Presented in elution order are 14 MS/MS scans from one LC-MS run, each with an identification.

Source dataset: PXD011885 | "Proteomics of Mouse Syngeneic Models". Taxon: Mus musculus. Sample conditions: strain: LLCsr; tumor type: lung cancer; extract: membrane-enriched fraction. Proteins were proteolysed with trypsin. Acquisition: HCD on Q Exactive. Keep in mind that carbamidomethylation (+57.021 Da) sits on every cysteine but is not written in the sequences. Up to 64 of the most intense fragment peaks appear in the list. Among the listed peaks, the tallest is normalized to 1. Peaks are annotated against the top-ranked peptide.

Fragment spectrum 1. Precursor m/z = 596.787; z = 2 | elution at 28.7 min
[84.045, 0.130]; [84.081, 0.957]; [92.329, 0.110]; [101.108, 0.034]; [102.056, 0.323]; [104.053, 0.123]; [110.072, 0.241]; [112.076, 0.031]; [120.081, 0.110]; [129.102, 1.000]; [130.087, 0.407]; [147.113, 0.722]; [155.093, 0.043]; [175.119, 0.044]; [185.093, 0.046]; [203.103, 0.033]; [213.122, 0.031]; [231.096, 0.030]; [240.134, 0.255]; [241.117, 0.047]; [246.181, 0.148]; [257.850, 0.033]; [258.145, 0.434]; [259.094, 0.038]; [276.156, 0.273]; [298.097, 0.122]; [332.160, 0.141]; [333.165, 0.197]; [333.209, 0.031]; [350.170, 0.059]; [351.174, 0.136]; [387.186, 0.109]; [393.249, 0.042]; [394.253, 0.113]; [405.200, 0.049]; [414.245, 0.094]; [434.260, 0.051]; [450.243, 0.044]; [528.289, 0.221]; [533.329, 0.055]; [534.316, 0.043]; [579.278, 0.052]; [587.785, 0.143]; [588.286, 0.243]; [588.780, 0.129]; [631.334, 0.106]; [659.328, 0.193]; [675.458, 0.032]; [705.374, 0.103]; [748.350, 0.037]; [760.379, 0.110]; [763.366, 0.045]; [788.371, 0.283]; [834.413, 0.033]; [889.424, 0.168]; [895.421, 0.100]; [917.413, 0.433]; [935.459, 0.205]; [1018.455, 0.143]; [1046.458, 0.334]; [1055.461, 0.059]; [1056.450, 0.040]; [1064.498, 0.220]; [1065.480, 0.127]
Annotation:
| m/z | ion |
|---|---|
| 147.113 | y(1) +K |
| 276.156 | y(2) +E |
| 405.200 | y(3) +E |
| 414.245 | b(4) |
| 528.289 | b(5) +N |
| 659.328 | b(6) +M |
| 788.371 | b(7) +E |
| 917.413 | b(8) +E |
| 1046.458 | b(9) +E |
| 129.102 | y(1)-H2O |
| 130.087 | y(1)-NH3 |
| 258.145 | y(2)-H2O |
| 387.186 | y(3)-H2O |
| 1018.455 | y(9)-H2O |
| 631.334 | a(6) |
| 760.379 | a(7) |
| 889.424 | a(8) |
| 587.785 | parent-H2O++ |
| 84.045 | immonium E-H2O |
| 84.081 | immonium K-NH3 |
| 101.108 | immonium K |
| 102.056 | immonium E |
| 104.053 | immonium M |
Peptide call: RSAVNMEEEK, very high
Modified residues: none; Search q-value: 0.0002; Neutral mass: 1191.559 Da; Residues the ladder does not order: R1-V4

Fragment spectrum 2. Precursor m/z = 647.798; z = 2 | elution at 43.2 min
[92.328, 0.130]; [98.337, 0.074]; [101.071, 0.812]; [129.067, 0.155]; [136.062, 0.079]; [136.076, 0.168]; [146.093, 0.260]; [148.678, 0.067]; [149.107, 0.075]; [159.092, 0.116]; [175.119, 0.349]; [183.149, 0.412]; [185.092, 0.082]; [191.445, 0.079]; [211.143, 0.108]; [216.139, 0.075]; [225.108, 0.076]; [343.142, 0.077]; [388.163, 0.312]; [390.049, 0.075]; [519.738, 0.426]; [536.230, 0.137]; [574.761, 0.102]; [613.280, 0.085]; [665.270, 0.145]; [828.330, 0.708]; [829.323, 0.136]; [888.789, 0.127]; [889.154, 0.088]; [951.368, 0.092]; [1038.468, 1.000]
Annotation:
| m/z | ion |
|---|---|
| 175.119 | y(1) +R |
| 536.230 | y(4) +CNS |
| 665.270 | y(5) +E |
| 828.330 | y(6) +Y |
| 1038.468 | y(8) +PI |
| 519.738 | y(8)++ |
| 129.067 | b(2) +AG |
| 574.761 | y(9)-H2O++ |
| 101.071 | a(2) |
| 183.149 | int. PI-CO |
| 211.143 | int. PI |
| 136.076 | immonium Y |
Peptide call: AGQPIYECNSR, very high
Modified residues: only the fixed ones; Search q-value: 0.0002; Neutral mass: 1293.581 Da; Residues the ladder does not order: A1-G2, P4-I5, C8-S10

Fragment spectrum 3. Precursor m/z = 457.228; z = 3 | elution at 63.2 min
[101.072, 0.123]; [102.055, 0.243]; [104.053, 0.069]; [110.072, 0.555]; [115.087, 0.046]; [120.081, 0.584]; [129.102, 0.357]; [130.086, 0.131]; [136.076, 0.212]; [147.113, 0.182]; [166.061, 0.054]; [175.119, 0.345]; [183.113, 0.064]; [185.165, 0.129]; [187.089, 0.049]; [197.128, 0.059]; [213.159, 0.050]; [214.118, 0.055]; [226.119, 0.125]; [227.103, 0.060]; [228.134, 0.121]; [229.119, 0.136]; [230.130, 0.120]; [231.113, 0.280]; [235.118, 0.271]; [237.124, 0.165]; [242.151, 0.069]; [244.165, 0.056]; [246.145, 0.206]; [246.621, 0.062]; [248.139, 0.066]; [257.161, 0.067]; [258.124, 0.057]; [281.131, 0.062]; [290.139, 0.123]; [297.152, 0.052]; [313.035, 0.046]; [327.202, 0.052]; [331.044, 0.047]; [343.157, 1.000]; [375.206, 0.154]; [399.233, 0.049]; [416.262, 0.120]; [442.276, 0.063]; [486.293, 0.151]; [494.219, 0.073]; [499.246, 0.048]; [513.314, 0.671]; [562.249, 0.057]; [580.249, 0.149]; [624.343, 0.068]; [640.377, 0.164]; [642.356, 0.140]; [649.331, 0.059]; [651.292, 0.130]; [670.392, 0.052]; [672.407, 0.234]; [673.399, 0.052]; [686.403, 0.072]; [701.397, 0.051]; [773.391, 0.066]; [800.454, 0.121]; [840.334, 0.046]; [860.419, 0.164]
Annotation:
| m/z | ion |
|---|---|
| 175.119 | y(1) +R |
| 416.262 | y(3) +QL |
| 513.314 | y(4) +P |
| 257.161 | y(4)++ |
| 642.356 | y(5) +E |
| 773.391 | y(6) +M |
| 860.419 | y(7) +S |
| 499.246 | y(8)++ +H |
| 399.233 | y(3)-NH3 |
| 624.343 | y(5)-H2O |
| 258.124 | b(2)-H2O |
| 246.621 | b(4)-H2O++ |
| 580.249 | b(5)-NH3 |
| 290.139 | b(5)-H2O++ |
| 840.334 | b(7)-NH3 |
| 101.072 | a(1) |
| 248.139 | a(2) |
| 102.055 | immonium E |
| 104.053 | immonium M |
| 110.072 | immonium H |
| 120.081 | immonium F |
Peptide call: QFPHSMEPQLR, very high
Modified residues: none; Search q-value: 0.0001; Neutral mass: 1368.662 Da; Residues the ladder does not order: Q1-P3, Q9-L10

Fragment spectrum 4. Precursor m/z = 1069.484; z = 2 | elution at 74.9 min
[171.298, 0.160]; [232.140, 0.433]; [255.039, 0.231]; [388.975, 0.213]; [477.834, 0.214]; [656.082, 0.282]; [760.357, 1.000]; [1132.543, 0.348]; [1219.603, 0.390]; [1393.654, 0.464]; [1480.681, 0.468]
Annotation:
| m/z | ion |
|---|---|
| 232.140 | y(2) +GR |
| 760.357 | y(7) |
| 1393.654 | y(14) |
| 1480.681 | y(15) +S |
Peptide call: DLEGDGASSSSSATIVQDADGR, high
Modified residues: none; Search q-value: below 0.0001; Neutral mass: 2136.953 Da; Residues the ladder does not order: D1-A7, S9-I15, V16-D20, G21-R22

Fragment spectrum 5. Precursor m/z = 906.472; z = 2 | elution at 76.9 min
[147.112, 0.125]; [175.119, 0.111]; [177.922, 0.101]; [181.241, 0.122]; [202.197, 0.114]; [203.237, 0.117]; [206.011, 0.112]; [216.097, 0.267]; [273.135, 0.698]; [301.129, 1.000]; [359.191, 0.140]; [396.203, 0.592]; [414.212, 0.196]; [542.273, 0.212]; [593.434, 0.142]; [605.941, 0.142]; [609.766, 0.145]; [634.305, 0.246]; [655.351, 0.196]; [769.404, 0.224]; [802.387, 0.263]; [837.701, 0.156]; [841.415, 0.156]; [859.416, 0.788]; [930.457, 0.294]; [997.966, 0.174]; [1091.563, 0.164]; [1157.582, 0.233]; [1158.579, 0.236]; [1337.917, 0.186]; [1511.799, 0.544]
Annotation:
| m/z | ion |
|---|---|
| 147.112 | y(1) +K |
| 634.305 | y(5) |
| 802.387 | y(7) +PA |
| 859.416 | y(8) +G |
| 930.457 | y(9) +A |
| 1157.582 | y(11) +NL |
| 1511.799 | y(14) +LQL |
| 301.129 | b(2) +HY |
| 414.212 | b(3) +L |
| 542.273 | b(4) +Q |
| 655.351 | b(5) +L |
| 769.404 | b(6) +N |
| 359.191 | y(3)-H2O |
| 841.415 | y(8)-H2O |
| 396.203 | b(3)-H2O |
| 273.135 | a(2) |
| 1158.579 | y(11) iso1 |
Peptide call: HYLQLNLAGPAEQETK, very high
Modified residues: none; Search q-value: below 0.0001; Neutral mass: 1810.929 Da; Residues the ladder does not order: H1-Y2, P10-A11, E12-T15

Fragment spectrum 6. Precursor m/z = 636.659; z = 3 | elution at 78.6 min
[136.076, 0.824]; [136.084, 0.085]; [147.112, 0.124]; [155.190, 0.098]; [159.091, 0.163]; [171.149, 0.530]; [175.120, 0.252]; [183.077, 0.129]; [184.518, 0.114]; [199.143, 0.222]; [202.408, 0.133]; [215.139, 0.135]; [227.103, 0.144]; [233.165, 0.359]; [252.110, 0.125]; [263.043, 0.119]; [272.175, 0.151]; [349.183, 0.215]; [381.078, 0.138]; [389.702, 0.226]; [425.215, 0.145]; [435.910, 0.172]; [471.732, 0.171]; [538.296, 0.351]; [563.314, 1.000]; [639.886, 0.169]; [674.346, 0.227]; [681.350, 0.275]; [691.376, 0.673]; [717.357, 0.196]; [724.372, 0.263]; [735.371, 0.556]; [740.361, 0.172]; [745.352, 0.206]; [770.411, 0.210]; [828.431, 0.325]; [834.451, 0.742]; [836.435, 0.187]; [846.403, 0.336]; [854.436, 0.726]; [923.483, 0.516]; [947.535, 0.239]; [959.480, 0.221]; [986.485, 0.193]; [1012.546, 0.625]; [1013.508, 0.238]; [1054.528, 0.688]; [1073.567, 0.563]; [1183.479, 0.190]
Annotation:
| m/z | ion |
|---|---|
| 175.120 | y(1) +R |
| 349.183 | y(3) +SS |
| 563.314 | y(5) +TL |
| 691.376 | y(6) +Q |
| 854.436 | y(7) +Y |
| 681.350 | b(7) |
| 923.483 | b(9) +LE |
| 1054.528 | b(10) +M |
| 674.346 | y(6)-NH3 |
| 836.435 | y(7)-H2O |
| 136.076 | immonium Y |
Peptide call: KPSPPSSLEMYQTLSSR, high
Modified residues: none; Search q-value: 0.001; Neutral mass: 1906.955 Da; Residues the ladder does not order: K1-S7, L8-E9, T13-L14

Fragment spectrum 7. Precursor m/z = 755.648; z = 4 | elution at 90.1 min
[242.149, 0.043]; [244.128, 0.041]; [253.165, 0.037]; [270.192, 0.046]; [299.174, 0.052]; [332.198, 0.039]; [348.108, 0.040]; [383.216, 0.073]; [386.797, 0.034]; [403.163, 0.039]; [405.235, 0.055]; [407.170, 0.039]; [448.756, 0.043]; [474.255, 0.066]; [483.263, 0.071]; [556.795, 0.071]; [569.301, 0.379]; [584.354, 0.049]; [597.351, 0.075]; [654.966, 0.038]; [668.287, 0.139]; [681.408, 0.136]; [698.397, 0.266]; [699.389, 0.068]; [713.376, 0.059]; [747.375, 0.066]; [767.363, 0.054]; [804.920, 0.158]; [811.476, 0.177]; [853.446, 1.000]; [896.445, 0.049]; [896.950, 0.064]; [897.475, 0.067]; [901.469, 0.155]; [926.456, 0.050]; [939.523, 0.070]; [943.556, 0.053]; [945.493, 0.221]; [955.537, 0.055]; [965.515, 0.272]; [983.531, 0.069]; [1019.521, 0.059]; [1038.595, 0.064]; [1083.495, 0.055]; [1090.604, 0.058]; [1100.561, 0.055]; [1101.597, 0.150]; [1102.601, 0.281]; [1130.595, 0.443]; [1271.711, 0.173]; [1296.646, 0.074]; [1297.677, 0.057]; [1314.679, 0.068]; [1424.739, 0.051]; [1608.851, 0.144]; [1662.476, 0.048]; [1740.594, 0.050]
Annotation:
| m/z | ion |
|---|---|
| 383.216 | y(3) +AHR |
| 597.351 | y(5) +TL |
| 299.174 | y(5)++ |
| 698.397 | y(6) +T |
| 811.476 | y(7) +L |
| 939.523 | y(8) +Q |
| 1038.595 | y(9) +V |
| 1424.739 | y(13) |
| 1608.851 | y(15) +PS |
| 804.920 | y(15)++ |
| 853.446 | y(16)++ +P |
| 569.301 | y(16)+++ |
| 896.950 | y(17)++ +S |
| 945.493 | y(18)++ +P |
| 270.192 | b(2) +LR |
| 681.408 | b(6) |
| 405.235 | b(7)++ +Q |
| 448.756 | b(8)++ +S |
| 983.531 | b(9) +S |
| 1130.595 | b(10) +F |
| 1314.679 | b(12) +PS |
| 747.375 | y(14)-H2O++ |
| 253.165 | b(2)-NH3 |
| 332.198 | b(6)-H2O++ |
| 965.515 | b(9)-H2O |
| 483.263 | b(9)-H2O++ |
| 556.795 | b(10)-H2O++ |
| 1296.646 | b(12)-H2O |
| 1297.677 | b(12)-NH3 |
| 955.537 | a(9) |
| 1102.601 | a(10) |
| 242.149 | int. QL |
Peptide call: LRPQSVQSSFPSPPSPSSDVQLTTLAHR, very high
Modified residues: none; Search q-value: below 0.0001; Neutral mass: 3018.563 Da; Residues the ladder does not order: L1-R2, P3-V6, P14-S15, P16-D19, T24-L25, A26-R28

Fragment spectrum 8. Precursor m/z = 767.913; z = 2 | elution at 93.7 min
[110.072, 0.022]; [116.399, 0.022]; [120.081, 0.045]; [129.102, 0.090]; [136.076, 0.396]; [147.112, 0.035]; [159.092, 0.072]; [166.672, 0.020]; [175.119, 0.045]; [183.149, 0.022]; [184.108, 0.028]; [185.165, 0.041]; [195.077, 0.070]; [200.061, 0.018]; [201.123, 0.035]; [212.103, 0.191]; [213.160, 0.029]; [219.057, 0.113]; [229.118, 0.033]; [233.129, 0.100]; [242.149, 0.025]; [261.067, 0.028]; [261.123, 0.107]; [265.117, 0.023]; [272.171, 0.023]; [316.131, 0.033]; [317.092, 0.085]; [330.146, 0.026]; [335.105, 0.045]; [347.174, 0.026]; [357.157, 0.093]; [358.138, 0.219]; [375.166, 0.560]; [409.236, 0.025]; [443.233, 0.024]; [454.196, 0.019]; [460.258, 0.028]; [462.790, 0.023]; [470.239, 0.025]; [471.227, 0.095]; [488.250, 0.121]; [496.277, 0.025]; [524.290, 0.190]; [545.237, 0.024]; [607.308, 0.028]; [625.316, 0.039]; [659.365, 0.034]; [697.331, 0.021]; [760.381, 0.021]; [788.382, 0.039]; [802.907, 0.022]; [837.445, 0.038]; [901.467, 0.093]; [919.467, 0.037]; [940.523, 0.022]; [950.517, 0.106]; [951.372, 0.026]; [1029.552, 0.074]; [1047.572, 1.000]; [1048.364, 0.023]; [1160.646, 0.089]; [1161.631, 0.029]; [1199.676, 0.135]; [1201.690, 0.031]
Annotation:
| m/z | ion |
|---|---|
| 175.119 | y(1) +R |
| 1047.572 | y(8) |
| 524.290 | y(8)++ |
| 1160.646 | y(9) +L |
| 261.123 | b(2) +YP |
| 375.166 | b(3) +N |
| 488.250 | b(4) +L |
| 1029.552 | y(8)-H2O |
| 357.157 | b(3)-H2O |
| 358.138 | b(3)-NH3 |
| 470.239 | b(4)-H2O |
| 471.227 | b(4)-NH3 |
| 233.129 | a(2) |
| 347.174 | a(3) |
| 460.258 | a(4) |
| 184.108 | int. PN-CO |
| 212.103 | int. PN |
| 242.149 | int. QI |
| 136.076 | immonium Y |
Peptide call: YPNLTNKKCQIR, high
Modified residues: only the fixed ones; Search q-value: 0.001; Neutral mass: 1533.811 Da; Residues the ladder does not order: Y1-P2, T5-I11

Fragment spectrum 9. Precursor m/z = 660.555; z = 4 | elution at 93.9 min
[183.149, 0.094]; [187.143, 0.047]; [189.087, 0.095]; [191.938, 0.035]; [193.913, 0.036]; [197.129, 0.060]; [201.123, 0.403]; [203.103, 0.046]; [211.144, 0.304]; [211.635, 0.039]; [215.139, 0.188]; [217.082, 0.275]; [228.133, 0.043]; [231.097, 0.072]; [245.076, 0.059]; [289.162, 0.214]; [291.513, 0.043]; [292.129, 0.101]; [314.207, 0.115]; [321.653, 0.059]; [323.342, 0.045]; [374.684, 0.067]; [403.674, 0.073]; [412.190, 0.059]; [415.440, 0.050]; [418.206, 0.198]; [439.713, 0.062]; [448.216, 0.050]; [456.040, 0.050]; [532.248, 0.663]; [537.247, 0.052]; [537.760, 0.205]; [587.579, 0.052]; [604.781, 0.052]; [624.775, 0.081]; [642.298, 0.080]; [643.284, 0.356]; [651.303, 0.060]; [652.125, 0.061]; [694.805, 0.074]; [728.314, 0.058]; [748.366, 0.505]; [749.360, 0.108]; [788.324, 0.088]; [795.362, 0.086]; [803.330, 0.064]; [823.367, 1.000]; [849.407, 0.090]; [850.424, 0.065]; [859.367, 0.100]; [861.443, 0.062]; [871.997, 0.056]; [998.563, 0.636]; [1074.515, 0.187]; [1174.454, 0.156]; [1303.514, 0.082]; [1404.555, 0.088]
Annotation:
| m/z | ion |
|---|---|
| 289.162 | y(2) +NR |
| 418.206 | y(3) +E |
| 532.248 | y(4) +N |
| 823.367 | y(6) +YQ |
| 412.190 | y(6)++ |
| 201.123 | b(2) +SL |
| 314.207 | b(3) +L |
| 642.298 | y(5)-H2O |
| 643.284 | y(5)-NH3 |
| 321.653 | y(5)-H2O++ |
| 403.674 | y(6)-NH3++ |
| 187.143 | int. LT-CO |
| 189.087 | int. TD-CO |
| 197.129 | int. LT-H2O |
| 203.103 | int. TE-CO |
| 215.139 | int. LT |
| 217.082 | int. TD |
| 231.097 | int. TE |
| 245.076 | int. DE |
| 292.129 | int. YQ |
Peptide call: SLLTEADAGHTEFTDEVYQNENR, high
Modified residues: none; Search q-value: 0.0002; Neutral mass: 2638.191 Da; Residues the ladder does not order: S1-L2, T4-V17, Y18-Q19, N22-R23

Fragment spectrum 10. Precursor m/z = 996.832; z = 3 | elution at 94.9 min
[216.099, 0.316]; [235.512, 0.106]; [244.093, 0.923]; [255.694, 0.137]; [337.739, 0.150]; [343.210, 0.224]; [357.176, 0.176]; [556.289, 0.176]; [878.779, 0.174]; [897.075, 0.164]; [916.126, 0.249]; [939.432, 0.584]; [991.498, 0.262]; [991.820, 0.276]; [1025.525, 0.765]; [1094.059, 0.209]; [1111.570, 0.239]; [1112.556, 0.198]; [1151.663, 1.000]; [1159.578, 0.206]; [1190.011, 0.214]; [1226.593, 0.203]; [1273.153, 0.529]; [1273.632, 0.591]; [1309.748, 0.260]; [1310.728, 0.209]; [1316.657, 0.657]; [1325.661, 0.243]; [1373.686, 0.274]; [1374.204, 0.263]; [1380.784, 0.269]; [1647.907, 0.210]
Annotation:
| m/z | ion |
|---|---|
| 1111.570 | y(10) |
| 556.289 | y(10)++ |
| 1226.593 | y(11) +D |
| 1325.661 | y(12) +V |
| 1025.525 | y(19)++ |
| 1094.059 | y(20)++ +H |
| 1159.578 | y(21)++ +M |
| 1273.153 | y(24)++ +GGI |
| 1316.657 | y(25)++ +S |
| 244.093 | b(2) +NE |
| 357.176 | b(3) +L |
| 939.432 | b(9) |
| 216.099 | a(2) |
Peptide call: NELSGGIMHPQISGEIVDLPREPEGEGK, high
Modified residues: none; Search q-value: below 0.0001; Neutral mass: 2987.474 Da; Residues the ladder does not order: N1-E2, G5-I7, P10-I16, L19-K28

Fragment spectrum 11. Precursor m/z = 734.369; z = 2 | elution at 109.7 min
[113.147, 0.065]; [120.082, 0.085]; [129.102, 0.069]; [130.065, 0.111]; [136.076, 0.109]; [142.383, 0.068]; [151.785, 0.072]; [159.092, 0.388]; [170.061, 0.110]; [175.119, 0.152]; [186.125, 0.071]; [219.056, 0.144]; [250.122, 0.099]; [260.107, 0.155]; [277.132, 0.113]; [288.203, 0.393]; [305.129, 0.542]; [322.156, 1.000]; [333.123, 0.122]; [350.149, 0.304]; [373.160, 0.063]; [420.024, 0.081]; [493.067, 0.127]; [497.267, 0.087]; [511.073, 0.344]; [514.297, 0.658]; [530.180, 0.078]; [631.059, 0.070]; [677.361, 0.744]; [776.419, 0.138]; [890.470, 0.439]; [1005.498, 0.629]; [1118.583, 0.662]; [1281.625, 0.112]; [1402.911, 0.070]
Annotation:
| m/z | ion |
|---|---|
| 175.119 | y(1) +R |
| 288.203 | y(2) +L |
| 514.297 | y(4) +PE |
| 677.361 | y(5) +Y |
| 890.470 | y(7) +NV |
| 1005.498 | y(8) +D |
| 1118.583 | y(9) +L |
| 350.149 | b(2) +WY |
| 497.267 | y(4)-NH3 |
| 322.156 | a(2) |
| 136.076 | immonium Y |
| 159.092 | immonium W |
Peptide call: WYLDNVYPELR, very high
Modified residues: none; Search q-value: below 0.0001; Neutral mass: 1466.723 Da; Residues the ladder does not order: W1-Y2, N5-V6, P8-E9

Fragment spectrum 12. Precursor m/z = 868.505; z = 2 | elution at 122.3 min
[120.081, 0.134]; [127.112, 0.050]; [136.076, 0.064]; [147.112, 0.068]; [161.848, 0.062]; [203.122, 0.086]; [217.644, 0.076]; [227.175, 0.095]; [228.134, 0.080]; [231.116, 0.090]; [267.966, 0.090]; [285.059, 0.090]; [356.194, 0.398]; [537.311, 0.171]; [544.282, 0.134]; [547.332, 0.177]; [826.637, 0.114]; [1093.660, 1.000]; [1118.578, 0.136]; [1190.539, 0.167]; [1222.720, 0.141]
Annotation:
| m/z | ion |
|---|---|
| 147.112 | y(1) +K |
| 1093.660 | y(10) |
| 547.332 | y(10)++ |
| 231.116 | b(2) +MV |
| 203.122 | a(2) |
Peptide call: MVVALEPPVELQLGLK, high
Modified residues: none; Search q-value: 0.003; Neutral mass: 1734.995 Da; Residues the ladder does not order: M1-V2, V3-E6, P7-L15

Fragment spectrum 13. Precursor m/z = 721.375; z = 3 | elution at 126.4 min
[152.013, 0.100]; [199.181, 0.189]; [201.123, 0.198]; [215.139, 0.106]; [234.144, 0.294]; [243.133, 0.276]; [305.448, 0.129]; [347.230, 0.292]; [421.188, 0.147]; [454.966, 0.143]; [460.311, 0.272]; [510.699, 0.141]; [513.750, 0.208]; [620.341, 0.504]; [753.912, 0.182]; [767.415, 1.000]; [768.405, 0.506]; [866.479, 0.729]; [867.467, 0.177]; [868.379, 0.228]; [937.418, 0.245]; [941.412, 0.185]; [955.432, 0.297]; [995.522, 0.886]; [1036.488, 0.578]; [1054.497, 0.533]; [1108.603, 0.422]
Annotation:
| m/z | ion |
|---|---|
| 234.144 | y(2) +SK |
| 347.230 | y(3) +L |
| 460.311 | y(4) +I |
| 620.341 | y(5) +C |
| 767.415 | y(6) +F |
| 866.479 | y(7) +V |
| 995.522 | y(8) +E |
| 1108.603 | y(9) +L |
| 955.432 | b(9) |
| 1054.497 | b(10) +V |
| 937.418 | b(9)-H2O |
| 1036.488 | b(10)-H2O |
| 199.181 | a(2) |
| 201.123 | int. LS |
| 215.139 | int. LE-CO |
| 243.133 | int. LE |
| 421.188 | int. FCI |
Peptide call: ILACHGTDSVLEVFCILSK, very high
Modified residues: only the fixed ones; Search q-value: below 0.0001; Neutral mass: 2161.103 Da; Residues the ladder does not order: I1-S9, S18-K19

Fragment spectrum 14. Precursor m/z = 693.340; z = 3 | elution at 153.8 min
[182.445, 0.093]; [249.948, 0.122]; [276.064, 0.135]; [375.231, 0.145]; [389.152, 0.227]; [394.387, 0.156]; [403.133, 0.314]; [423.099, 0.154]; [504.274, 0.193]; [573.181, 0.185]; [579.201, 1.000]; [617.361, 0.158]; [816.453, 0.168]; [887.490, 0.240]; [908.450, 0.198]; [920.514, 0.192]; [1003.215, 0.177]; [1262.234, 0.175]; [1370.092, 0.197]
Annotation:
| m/z | ion |
|---|---|
| 375.231 | y(3) +LSR |
| 504.274 | y(4) +E |
| 617.361 | y(5) +L |
| 816.453 | y(7) +QA |
| 887.490 | y(8) +A |
| 276.064 | b(2) +DC |
| 389.152 | b(3) +I |
Peptide call: DCIIVGGMDMVAQALELSR, high
Modified residues: only the fixed ones; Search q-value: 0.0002; Neutral mass: 2076.998 Da; Residues the ladder does not order: D1-C2, I4-V11, Q13-A14, L17-R19